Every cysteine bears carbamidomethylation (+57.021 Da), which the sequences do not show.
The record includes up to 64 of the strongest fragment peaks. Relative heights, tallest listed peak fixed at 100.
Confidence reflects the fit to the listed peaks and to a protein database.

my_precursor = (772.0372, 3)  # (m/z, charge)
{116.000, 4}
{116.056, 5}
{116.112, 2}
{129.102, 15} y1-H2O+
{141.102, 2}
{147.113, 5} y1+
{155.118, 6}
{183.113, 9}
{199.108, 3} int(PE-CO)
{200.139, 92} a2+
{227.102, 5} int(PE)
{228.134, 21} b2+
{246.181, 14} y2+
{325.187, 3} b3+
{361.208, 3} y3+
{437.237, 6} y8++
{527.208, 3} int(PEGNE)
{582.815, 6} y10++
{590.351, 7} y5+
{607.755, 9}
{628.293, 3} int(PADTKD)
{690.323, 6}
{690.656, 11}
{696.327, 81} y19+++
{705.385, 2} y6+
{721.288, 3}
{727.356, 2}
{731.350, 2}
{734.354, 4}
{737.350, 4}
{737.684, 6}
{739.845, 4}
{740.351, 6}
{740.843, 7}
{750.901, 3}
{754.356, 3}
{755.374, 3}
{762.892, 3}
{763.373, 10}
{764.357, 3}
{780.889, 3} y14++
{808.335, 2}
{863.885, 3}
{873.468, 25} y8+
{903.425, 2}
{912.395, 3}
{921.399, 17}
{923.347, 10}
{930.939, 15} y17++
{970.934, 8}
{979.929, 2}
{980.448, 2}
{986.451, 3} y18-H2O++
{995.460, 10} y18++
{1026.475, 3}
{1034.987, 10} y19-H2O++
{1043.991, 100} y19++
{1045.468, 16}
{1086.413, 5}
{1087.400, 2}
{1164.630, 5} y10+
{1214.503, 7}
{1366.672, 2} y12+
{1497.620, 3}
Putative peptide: NLPEGNEGHSDYKPADTKDVK
Est. probability: 99%
Calculated mass: 2313.0873 Da
Precursor mass error: +1.1 ppm
Backbone bonds with an ion: 12 of 20
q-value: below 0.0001
Neutral mass: 2313.090 Da

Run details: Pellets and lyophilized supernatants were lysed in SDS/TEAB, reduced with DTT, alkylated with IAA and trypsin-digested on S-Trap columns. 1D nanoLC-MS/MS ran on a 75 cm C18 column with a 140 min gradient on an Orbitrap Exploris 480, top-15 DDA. Digestion was done with trypsin. Instrument: Orbitrap Exploris 480; fragmentation: HCD.